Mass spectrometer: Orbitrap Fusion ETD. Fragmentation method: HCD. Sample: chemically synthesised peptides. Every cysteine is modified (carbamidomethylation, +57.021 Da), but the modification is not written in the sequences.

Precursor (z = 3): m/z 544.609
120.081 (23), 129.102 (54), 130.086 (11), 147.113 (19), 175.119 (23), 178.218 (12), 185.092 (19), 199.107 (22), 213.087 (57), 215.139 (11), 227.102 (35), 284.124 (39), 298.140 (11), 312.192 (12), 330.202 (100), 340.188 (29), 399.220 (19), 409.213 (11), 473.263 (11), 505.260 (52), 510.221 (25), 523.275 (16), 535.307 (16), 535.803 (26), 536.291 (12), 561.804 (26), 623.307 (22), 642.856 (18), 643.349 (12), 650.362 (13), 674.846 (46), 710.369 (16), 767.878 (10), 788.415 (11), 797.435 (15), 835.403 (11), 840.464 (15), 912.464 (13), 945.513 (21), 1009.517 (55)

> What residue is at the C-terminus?
R, that is, arginine.

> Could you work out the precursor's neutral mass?
Applying (m/z − 1.00728) × 3 yields 1630.805 Da.

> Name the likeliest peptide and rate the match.
PDAPELPDFSM[+15.9949]LKR
Confidence: very strong, 99%

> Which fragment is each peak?
175.119 -> y1, 650.362 -> y5, 797.435 -> y6, 399.220 -> y6^2+, 912.464 -> y7, 1009.517 -> y8, 505.260 -> y8^2+, 561.804 -> y9^2+, 674.846 -> y11^2+, 710.369 -> y12^2+, 767.878 -> y13^2+, 213.087 -> b2, 284.124 -> b3, 510.221 -> b5, 623.307 -> b6, 945.513 -> y8-64, 473.263 -> y8-64^2+, 642.856 -> y11-64^2+, 185.092 -> a2, 523.275 -> prec-64^3+, 199.107 -> int(PE-28), 227.102 -> int(PE), 298.140 -> int(APE), 340.188 -> int(PEL), 120.081 -> immonium F, 643.349 -> y11-64^2+ iso1